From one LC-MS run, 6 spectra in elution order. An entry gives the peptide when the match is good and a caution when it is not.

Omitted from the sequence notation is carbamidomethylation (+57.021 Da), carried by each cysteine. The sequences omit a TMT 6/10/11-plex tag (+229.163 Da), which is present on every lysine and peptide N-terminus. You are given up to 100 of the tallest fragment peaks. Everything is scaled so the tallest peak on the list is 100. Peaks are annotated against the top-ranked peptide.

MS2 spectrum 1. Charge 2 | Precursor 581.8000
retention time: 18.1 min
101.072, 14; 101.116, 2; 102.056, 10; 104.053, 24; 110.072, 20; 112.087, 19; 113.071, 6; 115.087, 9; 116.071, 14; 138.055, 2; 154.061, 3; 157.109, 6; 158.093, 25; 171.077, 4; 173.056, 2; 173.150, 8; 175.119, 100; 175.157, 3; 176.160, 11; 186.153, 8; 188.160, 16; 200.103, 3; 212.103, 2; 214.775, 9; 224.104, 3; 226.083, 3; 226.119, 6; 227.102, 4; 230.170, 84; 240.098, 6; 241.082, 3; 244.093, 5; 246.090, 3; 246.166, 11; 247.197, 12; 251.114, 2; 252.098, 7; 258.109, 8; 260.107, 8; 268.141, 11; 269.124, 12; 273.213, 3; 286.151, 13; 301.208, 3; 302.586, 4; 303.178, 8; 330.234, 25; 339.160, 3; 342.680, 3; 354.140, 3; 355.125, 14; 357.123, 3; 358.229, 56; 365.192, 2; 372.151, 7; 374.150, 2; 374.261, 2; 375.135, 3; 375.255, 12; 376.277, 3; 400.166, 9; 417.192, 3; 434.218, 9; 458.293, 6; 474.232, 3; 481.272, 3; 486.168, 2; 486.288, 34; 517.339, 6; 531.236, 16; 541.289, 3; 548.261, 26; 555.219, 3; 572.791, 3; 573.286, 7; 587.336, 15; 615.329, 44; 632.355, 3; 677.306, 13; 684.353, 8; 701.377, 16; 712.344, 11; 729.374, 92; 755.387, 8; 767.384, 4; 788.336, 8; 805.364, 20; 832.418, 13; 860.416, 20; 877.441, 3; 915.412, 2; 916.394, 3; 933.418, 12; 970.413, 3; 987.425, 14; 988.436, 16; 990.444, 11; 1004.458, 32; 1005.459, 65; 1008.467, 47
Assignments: 175.119 [y1+], 303.178 [y2+], 434.218 [y3+], 548.261 [y4+], 677.306 [y5+], 339.160 [y5++], 805.364 [y6+], 358.229 [b1+], 486.288 [b2+], 615.329 [b3+], 729.374 [b4+], 860.416 [b5+], 157.109 [y1-H2O+], 158.093 [y1-NH3+], 286.151 [y2-NH3+], 417.192 [y3-NH3+], 531.236 [y4-NH3+], 788.336 [y6-NH3+], 712.344 [b4-NH3+], 330.234 [a1+], 458.293 [a2+], 587.336 [a3+], 701.377 [a4+], 832.418 [a5+], 572.791 [parent-H2O++], 573.286 [parent-NH3++], 226.083 [int EN-H2O], 240.098 [int QE-H2O], 244.093 [int EN], 246.090 [int NM], 258.109 [int QE], 260.107 [int MQ], 354.140 [int QEN-H2O], 357.123 [int ENM-H2O], 372.151 [int QEN], 374.150 [int NMQ], 375.135 [int ENM], 101.072 [Q immonium], 102.056 [E immonium], 104.053 [M immonium], 112.087 [R-NH3 immonium], 230.170 [whole tag]
Best candidate: QQENMQR
Estimated confidence: 99%
Calculated monoisotopic mass: 1161.5763 Da | Intensity explained: 61% | Species: Mus musculus | Order not fixed by the main ion series: none

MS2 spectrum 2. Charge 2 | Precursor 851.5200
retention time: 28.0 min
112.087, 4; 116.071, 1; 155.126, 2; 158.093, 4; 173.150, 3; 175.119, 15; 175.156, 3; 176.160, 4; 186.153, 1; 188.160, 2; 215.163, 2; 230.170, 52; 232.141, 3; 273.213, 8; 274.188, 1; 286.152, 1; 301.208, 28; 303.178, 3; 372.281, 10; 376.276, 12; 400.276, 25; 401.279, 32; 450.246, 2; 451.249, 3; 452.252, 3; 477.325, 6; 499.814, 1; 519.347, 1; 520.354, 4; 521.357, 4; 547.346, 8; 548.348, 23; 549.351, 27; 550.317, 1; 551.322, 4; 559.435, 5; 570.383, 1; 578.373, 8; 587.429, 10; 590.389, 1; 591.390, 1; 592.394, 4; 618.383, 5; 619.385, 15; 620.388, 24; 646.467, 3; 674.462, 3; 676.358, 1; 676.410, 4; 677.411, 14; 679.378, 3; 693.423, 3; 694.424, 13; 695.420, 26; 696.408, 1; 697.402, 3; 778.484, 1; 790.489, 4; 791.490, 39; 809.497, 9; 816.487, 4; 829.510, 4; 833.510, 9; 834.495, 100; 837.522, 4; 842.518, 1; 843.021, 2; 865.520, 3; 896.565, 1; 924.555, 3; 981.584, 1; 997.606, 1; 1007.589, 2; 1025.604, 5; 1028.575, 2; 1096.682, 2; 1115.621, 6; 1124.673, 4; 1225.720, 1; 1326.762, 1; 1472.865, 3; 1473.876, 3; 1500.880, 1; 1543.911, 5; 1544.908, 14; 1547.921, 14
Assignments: 376.276 [y1+], 477.325 [y2+], 578.373 [y3+], 778.484 [y5+], 865.520 [y6+], 1028.575 [y7+], 1115.621 [y8+], 587.429 [b1+], 674.462 [b2+], 837.522 [b3+], 924.555 [b4+], 1025.604 [b5+], 1124.673 [b6+], 1225.720 [b7+], 1326.762 [b8+], 1007.589 [b5-H2O+], 559.435 [a1+], 646.467 [a2+], 896.565 [a4+], 997.606 [a5+], 1096.682 [a6+], 842.518 [parent-H2O++], 230.170 [whole tag], 843.021 [parent-H2O++ isotope]
Best candidate: KSYSTVTTK
Estimated confidence: 90%
Calculated monoisotopic mass: 1701.0281 Da | Intensity explained: 20% | Species: Mus musculus | Order not fixed by the main ion series: none

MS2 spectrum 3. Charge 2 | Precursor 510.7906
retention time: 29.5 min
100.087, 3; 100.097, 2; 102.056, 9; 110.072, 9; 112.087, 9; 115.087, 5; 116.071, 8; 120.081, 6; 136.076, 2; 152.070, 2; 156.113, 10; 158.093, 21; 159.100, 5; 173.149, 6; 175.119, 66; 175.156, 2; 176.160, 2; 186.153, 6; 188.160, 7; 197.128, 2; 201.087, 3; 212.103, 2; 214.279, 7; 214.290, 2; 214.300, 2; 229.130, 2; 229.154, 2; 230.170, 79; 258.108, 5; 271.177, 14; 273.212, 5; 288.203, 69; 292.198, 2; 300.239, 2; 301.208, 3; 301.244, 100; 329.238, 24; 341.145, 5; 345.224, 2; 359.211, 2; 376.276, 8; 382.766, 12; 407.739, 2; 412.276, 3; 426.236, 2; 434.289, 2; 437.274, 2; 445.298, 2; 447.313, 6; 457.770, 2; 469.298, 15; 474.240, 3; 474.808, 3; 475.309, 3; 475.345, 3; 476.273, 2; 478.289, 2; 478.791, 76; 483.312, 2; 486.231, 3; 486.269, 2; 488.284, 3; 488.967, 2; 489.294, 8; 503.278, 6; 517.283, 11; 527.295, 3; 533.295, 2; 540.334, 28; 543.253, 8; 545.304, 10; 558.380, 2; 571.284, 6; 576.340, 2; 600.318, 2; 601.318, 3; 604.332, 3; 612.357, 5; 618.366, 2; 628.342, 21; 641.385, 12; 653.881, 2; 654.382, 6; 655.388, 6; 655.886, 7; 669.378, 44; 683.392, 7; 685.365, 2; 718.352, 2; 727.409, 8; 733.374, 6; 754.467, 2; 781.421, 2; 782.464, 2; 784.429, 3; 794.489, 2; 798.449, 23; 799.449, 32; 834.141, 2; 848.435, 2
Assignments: 175.119 [y1+], 288.203 [y2+], 488.284 [y4+], 545.304 [y5+], 329.238 [b1+], 476.273 [b2+], 533.295 [b3+], 604.332 [b4+], 733.374 [b5+], 158.093 [y1-NH3+], 271.177 [y2-NH3+], 527.295 [y5-H2O+], 628.342 [y6-CH4SO+], 412.276 [b2-CH4SO+], 469.298 [b3-CH4SO+], 540.334 [b4-CH4SO+], 669.378 [b5-CH4SO+], 782.464 [b6-CH4SO+], 301.244 [a1+], 576.340 [a4+], 478.791 [parent-CH4SO++], 258.108 [int GAE], 102.056 [E immonium], 112.087 [R-NH3 immonium], 230.170 [whole tag]
Best candidate: VM[+15.9949]GAELR
Estimated confidence: 70%
Next best: VM[+15.9949]GAEIR (30%)
Mass alone cannot separate the I and L versions.

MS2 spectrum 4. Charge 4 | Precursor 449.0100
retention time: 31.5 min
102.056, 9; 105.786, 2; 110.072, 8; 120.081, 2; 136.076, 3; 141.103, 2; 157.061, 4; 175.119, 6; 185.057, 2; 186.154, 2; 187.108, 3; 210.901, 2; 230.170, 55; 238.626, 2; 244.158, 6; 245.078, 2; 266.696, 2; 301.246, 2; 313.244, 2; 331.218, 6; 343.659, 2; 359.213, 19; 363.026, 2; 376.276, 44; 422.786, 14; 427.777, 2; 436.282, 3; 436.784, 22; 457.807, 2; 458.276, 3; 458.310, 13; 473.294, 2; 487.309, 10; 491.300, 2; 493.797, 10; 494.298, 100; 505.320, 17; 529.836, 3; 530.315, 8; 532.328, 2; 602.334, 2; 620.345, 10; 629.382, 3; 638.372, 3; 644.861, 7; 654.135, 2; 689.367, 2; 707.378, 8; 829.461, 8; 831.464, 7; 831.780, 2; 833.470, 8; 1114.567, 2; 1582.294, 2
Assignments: 376.276 [y1+], 505.320 [y2+], 620.345 [y3+], 707.378 [y4+], 359.213 [b1+], 436.784 [b4++], 494.298 [b5++], 644.861 [b8++], 244.158 [y2-H2O++], 602.334 [y3-H2O+], 689.367 [y4-H2O+], 427.777 [b4-H2O++], 331.218 [a1+], 487.309 [a3+], 187.108 [int VS], 245.078 [int DE], 473.294 [int KD], 530.315 [int GKD], 629.382 [int VGKD], 102.056 [E immonium], 230.170 [whole tag]
Best candidate: EVGKDVSDEK
Estimated confidence: 90%
Calculated monoisotopic mass: 1792.0187 Da | Intensity explained: 73% | Species: Mus musculus | Order not fixed by the main ion series: V2-K4

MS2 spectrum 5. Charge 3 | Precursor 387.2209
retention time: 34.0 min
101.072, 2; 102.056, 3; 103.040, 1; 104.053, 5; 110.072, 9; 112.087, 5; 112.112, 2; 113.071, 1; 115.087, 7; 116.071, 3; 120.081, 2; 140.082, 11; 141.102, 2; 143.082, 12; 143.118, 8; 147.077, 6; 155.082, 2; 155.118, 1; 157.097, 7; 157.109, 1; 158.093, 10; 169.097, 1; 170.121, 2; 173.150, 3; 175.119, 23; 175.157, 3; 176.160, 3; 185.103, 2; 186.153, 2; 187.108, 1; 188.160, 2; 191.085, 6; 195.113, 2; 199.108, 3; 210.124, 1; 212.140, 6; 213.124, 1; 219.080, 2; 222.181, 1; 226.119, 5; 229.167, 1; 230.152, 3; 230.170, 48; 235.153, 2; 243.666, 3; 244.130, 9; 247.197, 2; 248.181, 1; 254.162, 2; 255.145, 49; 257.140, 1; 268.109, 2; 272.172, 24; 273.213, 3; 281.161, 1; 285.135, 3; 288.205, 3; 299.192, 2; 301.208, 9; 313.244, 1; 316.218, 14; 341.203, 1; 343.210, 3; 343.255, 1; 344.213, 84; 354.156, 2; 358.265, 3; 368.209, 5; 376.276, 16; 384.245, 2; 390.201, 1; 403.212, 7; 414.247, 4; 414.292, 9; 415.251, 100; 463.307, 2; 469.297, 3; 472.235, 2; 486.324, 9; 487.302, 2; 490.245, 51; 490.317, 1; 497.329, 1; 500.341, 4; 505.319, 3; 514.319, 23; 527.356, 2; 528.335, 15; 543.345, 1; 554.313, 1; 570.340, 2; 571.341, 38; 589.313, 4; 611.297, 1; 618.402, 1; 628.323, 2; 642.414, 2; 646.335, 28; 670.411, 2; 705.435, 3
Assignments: 175.119 [y1+], 272.172 [y2+], 403.212 [y3+], 490.245 [y4+], 589.313 [y5+], 646.335 [y6+], 344.213 [b1+], 415.251 [b2+], 514.319 [b3+], 571.341 [b4+], 670.411 [b5+], 157.109 [y1-H2O+], 158.093 [y1-NH3+], 254.162 [y2-H2O+], 255.145 [y2-NH3+], 472.235 [y4-H2O+], 628.323 [y6-H2O+], 554.313 [b4-NH3+], 316.218 [a1+], 486.324 [a3+], 543.345 [a4+], 642.414 [a5+], 157.097 [int VG], 169.097 [int VS-H2O], 187.108 [int VS], 191.085 [int SM-CO], 219.080 [int SM], 226.119 [int GVS-H2O], 244.130 [int GVS], 104.053 [M immonium], 112.087 [R-NH3 immonium], 230.170 [whole tag]
Best candidate: NAVGVSMPR
Estimated confidence: 99%
Calculated monoisotopic mass: 1158.6382 Da | Intensity explained: 71% | Species: Mus musculus | Order not fixed by the main ion series: none

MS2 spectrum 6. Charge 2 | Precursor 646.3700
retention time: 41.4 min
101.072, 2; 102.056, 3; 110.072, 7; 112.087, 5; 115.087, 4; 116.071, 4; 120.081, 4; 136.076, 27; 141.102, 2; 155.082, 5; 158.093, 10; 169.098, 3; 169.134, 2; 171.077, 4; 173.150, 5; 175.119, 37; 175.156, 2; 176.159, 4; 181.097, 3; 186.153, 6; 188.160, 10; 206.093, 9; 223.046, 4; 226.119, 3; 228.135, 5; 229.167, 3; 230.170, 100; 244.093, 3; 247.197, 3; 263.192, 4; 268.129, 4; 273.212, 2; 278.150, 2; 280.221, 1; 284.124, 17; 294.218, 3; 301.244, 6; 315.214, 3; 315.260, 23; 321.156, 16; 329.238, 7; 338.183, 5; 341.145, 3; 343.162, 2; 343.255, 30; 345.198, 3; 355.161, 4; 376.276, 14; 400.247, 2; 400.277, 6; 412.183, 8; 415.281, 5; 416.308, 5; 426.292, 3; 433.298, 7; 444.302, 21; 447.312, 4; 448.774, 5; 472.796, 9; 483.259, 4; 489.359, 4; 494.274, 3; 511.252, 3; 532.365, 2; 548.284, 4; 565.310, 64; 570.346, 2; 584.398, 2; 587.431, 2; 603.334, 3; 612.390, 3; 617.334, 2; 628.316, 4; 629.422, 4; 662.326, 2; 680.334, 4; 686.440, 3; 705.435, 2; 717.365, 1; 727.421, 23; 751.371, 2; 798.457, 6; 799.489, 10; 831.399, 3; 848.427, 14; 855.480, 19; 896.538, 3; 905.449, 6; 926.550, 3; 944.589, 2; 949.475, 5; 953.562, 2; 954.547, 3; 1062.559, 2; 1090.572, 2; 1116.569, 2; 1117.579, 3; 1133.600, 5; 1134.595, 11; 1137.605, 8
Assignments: 175.119 [y1+], 338.183 [y2+], 494.274 [y4+], 565.310 [y5+], 680.334 [y6+], 751.371 [y7+], 848.427 [y8+], 949.475 [y9+], 343.255 [b1+], 444.302 [b2+], 612.390 [b4+], 727.421 [b5+], 798.457 [b6+], 855.480 [b7+], 954.547 [b8+], 158.093 [y1-NH3+], 321.156 [y2-NH3+], 548.284 [y5-NH3+], 662.326 [y6-H2O+], 831.399 [y8-NH3+], 426.292 [b2-H2O+], 315.260 [a1+], 416.308 [a2+], 584.398 [a4+], 926.550 [a8+], 141.102 [int PA-CO], 169.098 [int PA], 228.135 [int AGV], 244.093 [int DAG], 284.124 [int PAD], 343.162 [int DAGV], 355.161 [int PADA], 412.183 [int PADAG], 511.252 [int PADAGV], 112.087 [R-NH3 immonium], 136.076 [Y immonium], 230.170 [whole tag]
Best candidate: LTPADAGVYR
Estimated confidence: 90%
Calculated monoisotopic mass: 1290.7135 Da | Intensity explained: 65% | Species: Mus musculus | Order not fixed by the main ion series: none

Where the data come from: Origin (species): Mus musculus. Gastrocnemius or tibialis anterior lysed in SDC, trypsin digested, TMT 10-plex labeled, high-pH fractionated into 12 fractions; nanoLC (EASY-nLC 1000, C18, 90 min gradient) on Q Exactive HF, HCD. Experimental condition: material: skeletal muscle. Protease for the digest: trypsin. Measurements were performed with Q Exactive HF as the instrument.